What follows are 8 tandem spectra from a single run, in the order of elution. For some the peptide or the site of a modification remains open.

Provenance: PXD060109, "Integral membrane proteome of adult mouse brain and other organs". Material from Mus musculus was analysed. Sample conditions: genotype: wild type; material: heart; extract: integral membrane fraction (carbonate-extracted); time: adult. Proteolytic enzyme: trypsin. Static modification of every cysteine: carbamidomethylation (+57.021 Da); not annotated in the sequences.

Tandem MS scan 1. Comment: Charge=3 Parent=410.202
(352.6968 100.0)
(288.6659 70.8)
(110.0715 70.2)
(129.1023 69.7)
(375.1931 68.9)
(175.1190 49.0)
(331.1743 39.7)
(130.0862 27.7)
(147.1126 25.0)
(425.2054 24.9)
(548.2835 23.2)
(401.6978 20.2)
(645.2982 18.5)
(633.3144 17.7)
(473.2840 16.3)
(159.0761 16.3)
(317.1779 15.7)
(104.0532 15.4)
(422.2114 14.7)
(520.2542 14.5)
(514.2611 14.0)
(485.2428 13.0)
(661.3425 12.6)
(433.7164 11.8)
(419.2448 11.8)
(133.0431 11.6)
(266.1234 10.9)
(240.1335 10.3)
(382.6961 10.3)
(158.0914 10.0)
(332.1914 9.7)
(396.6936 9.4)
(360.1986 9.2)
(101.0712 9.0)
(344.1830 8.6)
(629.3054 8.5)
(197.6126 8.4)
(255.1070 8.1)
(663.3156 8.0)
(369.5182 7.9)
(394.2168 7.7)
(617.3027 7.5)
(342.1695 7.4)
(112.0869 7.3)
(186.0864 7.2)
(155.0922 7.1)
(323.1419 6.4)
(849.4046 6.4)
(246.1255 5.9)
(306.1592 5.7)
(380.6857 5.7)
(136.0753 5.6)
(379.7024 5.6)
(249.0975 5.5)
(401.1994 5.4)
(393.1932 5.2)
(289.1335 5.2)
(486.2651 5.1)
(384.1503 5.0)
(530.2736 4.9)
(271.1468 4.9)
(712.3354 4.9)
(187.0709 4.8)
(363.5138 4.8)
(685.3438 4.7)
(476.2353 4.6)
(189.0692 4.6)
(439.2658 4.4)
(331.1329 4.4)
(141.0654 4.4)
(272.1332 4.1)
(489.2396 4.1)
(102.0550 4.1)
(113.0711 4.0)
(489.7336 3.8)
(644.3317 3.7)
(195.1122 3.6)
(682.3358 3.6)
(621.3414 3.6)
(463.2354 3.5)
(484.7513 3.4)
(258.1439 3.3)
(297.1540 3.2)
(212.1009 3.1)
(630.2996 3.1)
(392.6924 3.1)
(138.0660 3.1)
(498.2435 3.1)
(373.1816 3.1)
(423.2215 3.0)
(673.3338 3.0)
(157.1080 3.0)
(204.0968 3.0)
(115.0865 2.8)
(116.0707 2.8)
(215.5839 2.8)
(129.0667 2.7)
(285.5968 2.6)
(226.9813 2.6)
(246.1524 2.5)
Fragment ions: no assignments
Likeliest peptide: no peptide assigned

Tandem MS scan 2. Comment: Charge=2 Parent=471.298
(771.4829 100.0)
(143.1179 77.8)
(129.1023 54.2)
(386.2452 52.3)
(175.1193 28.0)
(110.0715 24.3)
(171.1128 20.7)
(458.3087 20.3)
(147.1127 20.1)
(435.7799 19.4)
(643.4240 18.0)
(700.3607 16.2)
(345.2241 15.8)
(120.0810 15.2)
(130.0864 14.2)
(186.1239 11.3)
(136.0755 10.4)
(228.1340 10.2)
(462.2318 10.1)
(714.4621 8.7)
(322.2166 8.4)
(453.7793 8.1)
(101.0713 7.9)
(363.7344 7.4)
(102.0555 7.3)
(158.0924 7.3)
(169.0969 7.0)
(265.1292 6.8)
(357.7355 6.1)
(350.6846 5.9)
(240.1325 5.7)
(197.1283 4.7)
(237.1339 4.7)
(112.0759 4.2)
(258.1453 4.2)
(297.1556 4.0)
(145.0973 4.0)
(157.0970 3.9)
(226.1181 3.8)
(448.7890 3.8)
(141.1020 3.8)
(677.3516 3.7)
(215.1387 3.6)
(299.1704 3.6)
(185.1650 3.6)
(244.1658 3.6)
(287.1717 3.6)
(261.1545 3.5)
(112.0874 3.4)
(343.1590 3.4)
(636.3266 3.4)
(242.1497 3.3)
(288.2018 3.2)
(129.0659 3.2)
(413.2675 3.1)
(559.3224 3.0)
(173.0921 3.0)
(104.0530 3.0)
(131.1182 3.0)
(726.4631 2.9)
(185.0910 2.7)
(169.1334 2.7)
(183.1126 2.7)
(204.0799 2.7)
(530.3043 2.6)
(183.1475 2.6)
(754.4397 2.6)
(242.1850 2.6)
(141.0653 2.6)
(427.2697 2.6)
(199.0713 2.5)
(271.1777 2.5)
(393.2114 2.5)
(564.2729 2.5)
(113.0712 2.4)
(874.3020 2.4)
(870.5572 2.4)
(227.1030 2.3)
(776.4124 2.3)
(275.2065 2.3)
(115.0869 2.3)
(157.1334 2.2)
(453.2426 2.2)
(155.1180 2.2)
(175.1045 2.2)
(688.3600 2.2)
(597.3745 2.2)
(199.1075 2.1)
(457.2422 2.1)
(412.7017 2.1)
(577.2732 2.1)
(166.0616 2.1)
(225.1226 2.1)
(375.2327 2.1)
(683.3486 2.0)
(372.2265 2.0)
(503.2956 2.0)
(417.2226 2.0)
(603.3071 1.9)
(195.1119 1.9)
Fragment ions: no assignments
Likeliest peptide: no reliable match

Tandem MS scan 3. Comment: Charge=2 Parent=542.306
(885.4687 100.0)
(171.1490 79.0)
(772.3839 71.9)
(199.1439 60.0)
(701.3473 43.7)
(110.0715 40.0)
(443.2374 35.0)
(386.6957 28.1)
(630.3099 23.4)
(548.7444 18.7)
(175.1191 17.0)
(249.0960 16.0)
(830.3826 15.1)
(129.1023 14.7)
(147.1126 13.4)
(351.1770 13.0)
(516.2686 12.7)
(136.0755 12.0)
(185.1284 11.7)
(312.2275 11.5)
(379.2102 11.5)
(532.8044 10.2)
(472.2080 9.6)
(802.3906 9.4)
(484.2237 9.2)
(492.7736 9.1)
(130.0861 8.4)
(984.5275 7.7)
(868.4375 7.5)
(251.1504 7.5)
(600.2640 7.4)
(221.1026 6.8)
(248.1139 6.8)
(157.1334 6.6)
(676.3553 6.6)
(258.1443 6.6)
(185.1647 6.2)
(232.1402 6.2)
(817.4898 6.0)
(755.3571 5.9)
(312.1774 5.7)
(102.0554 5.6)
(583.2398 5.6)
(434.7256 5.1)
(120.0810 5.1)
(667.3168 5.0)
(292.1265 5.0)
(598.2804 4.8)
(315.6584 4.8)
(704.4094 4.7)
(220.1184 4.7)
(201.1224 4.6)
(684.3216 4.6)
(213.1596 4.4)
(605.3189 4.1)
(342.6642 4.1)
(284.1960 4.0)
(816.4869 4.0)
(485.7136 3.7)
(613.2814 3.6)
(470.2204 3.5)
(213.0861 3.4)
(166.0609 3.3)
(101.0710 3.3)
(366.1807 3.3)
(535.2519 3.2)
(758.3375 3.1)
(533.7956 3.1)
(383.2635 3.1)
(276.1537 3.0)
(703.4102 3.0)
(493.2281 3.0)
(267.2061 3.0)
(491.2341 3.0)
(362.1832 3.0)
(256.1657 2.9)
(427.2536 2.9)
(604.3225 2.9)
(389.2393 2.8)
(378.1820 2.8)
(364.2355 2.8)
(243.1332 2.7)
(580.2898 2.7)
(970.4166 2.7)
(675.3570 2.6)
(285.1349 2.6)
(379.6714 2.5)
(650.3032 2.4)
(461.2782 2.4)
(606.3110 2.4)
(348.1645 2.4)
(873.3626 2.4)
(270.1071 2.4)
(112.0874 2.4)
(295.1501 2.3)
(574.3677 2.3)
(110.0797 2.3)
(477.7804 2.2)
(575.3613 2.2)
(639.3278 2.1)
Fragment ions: no assignments
Likeliest peptide: unknown
Seems to contain ions of: RFFESYHEVPDGTQCHR/4 at m/z 542.00, with 175.1191 -> y1; 312.1774 -> y2; 472.2080 -> y3; 580.2898 -> b4; 600.2640 -> y4; 667.3168 -> b5; 758.3375 -> y6; 830.3826 -> b6; 873.3626 -> y7; 970.4166 -> y8

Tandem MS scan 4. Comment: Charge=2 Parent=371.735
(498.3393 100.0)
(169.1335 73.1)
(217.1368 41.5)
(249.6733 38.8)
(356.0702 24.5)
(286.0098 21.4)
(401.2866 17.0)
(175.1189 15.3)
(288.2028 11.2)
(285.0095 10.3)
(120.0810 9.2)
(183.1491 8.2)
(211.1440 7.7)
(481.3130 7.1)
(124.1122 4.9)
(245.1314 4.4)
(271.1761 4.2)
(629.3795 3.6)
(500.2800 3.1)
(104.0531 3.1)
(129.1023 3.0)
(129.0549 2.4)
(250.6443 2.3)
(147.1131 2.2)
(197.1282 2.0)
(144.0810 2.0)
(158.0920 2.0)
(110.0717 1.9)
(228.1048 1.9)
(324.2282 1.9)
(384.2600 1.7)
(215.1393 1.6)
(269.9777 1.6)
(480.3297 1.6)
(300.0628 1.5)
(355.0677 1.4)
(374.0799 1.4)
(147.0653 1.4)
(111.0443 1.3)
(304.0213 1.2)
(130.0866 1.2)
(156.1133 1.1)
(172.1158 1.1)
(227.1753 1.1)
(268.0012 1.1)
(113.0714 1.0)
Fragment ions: no assignments
Likeliest peptide: no reliable match

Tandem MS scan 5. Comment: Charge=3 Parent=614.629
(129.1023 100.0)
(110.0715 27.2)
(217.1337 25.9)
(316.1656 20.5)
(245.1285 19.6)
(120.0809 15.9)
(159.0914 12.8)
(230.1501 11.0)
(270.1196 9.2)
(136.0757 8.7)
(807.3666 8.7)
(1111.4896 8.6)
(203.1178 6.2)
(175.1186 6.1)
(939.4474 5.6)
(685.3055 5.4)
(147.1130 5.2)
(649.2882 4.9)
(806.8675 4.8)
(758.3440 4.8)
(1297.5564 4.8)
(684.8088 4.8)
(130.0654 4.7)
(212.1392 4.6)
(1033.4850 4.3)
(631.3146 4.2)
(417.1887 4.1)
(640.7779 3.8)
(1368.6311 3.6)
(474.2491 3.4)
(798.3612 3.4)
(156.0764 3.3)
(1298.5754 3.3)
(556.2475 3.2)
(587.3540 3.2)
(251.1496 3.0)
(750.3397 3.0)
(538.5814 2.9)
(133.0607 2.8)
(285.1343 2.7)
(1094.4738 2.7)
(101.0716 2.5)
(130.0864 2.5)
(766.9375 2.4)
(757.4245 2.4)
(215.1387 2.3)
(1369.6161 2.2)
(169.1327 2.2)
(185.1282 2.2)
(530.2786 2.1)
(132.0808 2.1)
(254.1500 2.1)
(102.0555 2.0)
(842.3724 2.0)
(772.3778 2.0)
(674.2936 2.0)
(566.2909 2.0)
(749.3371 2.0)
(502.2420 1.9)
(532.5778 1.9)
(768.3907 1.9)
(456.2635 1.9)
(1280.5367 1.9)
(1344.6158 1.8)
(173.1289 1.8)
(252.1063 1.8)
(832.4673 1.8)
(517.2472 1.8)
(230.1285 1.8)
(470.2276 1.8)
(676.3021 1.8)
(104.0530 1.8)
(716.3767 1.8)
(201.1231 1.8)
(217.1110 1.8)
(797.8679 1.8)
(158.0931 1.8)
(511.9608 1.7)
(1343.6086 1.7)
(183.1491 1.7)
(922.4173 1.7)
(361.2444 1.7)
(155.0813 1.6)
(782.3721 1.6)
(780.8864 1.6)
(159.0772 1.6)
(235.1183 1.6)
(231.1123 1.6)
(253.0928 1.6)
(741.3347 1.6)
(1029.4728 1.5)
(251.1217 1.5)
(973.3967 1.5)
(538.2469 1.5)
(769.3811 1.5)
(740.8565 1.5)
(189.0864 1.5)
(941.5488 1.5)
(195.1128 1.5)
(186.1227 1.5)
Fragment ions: no assignments
Likeliest peptide: no confident match

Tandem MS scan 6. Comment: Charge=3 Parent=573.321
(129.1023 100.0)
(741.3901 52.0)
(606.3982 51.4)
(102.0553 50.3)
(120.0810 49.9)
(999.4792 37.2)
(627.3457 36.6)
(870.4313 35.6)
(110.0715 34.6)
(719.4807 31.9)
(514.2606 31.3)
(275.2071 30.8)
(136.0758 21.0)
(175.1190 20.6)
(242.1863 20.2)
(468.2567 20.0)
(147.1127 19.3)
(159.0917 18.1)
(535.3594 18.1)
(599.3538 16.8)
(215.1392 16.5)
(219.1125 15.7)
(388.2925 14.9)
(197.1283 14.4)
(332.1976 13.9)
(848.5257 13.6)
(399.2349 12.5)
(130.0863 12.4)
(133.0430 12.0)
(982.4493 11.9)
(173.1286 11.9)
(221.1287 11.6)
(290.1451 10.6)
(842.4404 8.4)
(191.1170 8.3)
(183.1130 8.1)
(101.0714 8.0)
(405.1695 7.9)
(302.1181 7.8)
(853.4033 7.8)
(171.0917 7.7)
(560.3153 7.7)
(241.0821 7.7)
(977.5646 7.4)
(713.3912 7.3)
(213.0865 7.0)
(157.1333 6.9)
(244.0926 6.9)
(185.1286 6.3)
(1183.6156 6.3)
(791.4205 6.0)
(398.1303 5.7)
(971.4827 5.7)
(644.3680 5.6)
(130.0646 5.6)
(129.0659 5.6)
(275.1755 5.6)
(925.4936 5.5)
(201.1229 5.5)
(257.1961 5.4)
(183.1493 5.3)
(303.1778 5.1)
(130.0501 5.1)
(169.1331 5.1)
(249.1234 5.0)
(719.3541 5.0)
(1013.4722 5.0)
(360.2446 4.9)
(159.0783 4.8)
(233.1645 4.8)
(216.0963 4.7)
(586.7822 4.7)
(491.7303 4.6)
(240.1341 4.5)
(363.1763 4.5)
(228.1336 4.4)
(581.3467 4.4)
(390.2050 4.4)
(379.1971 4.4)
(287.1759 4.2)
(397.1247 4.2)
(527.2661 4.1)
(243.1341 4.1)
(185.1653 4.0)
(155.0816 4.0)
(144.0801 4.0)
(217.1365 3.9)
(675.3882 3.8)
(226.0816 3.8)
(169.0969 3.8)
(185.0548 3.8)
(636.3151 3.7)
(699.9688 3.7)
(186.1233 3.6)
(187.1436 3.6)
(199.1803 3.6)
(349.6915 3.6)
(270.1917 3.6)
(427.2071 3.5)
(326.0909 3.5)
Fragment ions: no assignments
Likeliest peptide: no reliable match

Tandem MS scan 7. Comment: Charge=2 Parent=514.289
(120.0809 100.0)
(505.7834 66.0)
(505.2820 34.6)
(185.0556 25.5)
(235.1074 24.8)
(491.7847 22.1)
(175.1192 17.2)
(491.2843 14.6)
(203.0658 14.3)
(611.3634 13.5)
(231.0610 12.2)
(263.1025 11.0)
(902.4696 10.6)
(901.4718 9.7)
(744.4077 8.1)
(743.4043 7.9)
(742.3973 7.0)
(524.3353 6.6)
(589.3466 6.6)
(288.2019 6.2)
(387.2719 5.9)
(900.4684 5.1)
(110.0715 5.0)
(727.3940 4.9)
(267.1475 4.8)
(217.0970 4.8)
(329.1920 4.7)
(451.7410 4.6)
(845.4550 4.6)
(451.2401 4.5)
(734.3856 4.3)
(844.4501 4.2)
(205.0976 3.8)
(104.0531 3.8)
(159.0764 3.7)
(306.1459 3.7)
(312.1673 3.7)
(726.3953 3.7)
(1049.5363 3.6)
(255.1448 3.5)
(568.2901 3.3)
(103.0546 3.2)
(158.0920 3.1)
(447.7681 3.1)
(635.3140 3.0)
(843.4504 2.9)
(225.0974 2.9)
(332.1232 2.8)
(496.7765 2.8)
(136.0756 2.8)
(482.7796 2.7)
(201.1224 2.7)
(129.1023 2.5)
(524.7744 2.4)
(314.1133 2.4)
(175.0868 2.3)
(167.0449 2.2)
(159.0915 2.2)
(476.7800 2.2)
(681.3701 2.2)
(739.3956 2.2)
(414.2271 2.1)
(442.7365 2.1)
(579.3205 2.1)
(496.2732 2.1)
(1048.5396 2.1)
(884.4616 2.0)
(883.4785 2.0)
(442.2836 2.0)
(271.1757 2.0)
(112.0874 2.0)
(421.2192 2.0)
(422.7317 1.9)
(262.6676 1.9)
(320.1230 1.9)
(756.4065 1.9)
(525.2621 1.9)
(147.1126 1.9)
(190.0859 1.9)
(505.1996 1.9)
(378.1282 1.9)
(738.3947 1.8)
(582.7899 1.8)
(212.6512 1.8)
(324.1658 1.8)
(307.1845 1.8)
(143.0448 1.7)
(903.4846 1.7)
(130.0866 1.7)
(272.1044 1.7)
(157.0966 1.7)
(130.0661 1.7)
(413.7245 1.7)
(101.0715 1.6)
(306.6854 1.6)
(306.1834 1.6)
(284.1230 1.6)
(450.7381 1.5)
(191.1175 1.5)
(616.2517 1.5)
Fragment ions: no assignments
Likeliest peptide: not identified
Seems to contain ions of: DDFDFGTMSHVIR/3 at m/z 513.90, with 175.1192 -> y1; 231.0610 -> b2; 288.2019 -> y2; 378.1282 -> b3; 387.2719 -> y3; 611.3634 -> y5; 843.4504 -> y7; 900.4684 -> y8

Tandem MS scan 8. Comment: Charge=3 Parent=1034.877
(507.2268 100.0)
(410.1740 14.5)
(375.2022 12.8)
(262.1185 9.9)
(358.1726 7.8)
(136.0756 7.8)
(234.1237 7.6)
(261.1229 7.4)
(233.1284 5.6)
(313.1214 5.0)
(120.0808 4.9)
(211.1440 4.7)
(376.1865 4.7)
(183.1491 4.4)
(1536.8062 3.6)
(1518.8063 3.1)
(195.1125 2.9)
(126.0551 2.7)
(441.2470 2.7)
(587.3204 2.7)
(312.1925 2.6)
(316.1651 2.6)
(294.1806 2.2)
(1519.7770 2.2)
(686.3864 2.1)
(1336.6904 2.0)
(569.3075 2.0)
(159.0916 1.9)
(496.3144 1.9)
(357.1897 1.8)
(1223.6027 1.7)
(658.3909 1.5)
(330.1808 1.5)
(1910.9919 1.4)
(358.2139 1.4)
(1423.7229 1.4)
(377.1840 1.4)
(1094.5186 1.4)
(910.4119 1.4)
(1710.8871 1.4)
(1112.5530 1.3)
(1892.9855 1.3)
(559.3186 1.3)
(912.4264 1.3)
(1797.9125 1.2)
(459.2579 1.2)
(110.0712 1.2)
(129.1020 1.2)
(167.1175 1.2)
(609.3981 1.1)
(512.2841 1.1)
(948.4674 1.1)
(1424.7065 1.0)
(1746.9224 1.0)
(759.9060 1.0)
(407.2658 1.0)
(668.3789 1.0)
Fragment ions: 313.1214 -> y2; 410.1740 -> y3; 507.2268 -> y4; 262.1185 -> b2; 375.2022 -> b3; 686.3864 -> b6; 1710.8871 -> b14; 1797.9125 -> b15; 1910.9919 -> b16; 357.1897 -> b3-H2O; 358.1726 -> b3-NH3; 668.3789 -> b6-H2O; 1892.9855 -> b16-H2O; 234.1237 -> a2; 658.3909 -> a6; 167.1175 -> int(PP-CO); 183.1491 -> int(LP-CO); 195.1125 -> int(PP); 211.1440 -> int(LP); 233.1284 -> int(PY-CO); 261.1229 -> int(PY); 294.1806 -> int(VPP); 312.1925 -> int(PLT); 358.2139 -> int(FLP); 377.1840 -> int(FTAG); 459.2579 -> int(PIFT); 496.3144 -> int(PLTLA); 587.3204 -> int(PIFTAG); 609.3981 -> int(PLTLAL); 110.0712 -> Imm-H; 120.0808 -> Imm-F; 136.0756 -> Imm-Y; 159.0916 -> Imm-W
Likeliest peptide: NFLPLTLALCMWHISLPIFTAGVPPYM - strong, 90%
Share of listed intensity explained: 84% | Stretches of unproven order: N1-F2, P4-T6, L7-I14, P17-V23, Y26-M27